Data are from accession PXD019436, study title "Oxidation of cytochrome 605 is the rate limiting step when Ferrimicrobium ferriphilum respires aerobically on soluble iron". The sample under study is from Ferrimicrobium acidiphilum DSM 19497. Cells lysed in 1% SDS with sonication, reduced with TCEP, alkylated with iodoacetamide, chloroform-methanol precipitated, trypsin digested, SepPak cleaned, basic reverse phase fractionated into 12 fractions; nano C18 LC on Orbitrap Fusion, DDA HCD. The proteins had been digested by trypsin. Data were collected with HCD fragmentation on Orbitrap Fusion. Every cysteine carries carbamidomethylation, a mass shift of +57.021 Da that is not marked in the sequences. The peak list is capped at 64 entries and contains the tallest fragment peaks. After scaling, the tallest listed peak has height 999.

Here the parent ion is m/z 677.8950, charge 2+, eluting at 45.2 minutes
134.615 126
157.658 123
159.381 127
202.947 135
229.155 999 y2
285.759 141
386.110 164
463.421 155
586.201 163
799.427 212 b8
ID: VVTEALGEIITPL (tentative, 60%)
Neutral mass: 1353.775 Da